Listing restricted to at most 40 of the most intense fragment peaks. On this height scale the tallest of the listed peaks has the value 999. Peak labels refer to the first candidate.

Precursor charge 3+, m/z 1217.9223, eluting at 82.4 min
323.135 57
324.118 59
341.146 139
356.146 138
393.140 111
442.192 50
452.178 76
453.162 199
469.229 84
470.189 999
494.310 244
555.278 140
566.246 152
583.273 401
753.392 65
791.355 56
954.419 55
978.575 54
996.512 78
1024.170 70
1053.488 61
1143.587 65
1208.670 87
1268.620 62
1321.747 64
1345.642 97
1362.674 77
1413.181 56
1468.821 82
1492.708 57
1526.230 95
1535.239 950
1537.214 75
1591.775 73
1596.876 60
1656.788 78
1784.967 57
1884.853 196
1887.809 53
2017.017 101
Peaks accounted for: b3-H2O = 323.135; b3-NH3 = 324.118; b3 = 341.146; PEE internal = 356.146; a4 = 442.192; b4-H2O = 452.178; b4-NH3 = 453.162; PEEI internal = 469.229; b4 = 470.189; y4 = 494.310; a5 = 555.278; b5-NH3 = 566.246; b5 = 583.273; y8 = 978.575; y10 = 1208.670; y23++ = 1268.620; y11 = 1321.747; y25++ = 1362.674; y26++ = 1413.181; y12 = 1468.821; y28-H2O++ = 1526.230; y28++ = 1535.239; y29++ = 1591.775; y14 = 1596.876; y16 = 1784.967; y18 = 2017.017
Candidate: NPEEIPFTSTGAEYVCESTGAFLTEEKVQPHLK
Estimated probability: 90%
Chemical formula: C162H247N39O55S
Share of listed intensity explained: 80%
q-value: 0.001

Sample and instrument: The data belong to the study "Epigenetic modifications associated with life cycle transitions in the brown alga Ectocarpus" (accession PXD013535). This sample is of Ectocarpus siliculosus origin. The enzyme used for digestion was trypsin. Spectra were acquired by HCD fragmentation; the instrument was Q Exactive HF-X.